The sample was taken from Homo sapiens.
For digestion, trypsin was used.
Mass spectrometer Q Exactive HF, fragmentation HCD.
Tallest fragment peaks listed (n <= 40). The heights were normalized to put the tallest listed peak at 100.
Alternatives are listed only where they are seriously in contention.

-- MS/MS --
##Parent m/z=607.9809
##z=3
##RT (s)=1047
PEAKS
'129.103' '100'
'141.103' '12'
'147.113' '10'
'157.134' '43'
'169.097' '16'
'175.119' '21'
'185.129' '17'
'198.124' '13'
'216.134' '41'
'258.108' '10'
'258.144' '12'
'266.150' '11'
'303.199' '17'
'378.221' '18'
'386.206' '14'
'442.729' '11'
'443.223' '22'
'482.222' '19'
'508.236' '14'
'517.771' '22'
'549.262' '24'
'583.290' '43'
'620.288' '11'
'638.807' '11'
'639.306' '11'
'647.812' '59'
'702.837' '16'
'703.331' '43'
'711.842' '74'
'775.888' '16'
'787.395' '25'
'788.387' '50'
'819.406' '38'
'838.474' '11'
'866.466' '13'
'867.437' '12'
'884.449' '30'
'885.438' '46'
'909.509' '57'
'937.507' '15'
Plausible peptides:
1. RKPPAMGQAPPATN[Deamidated]EQK | 80%
2. other | 20%
Assigned peaks:
129.10 y1-18
147.11 y1
258.14 y2-17
266.15 internal PPA
386.21 y3-18
443.22 y8^2
620.29 y5
711.84 y14-18^2
788.39 y7
838.47 a8
866.47 b8
867.44 y8-18
885.44 y8
909.51 a9
937.51 b9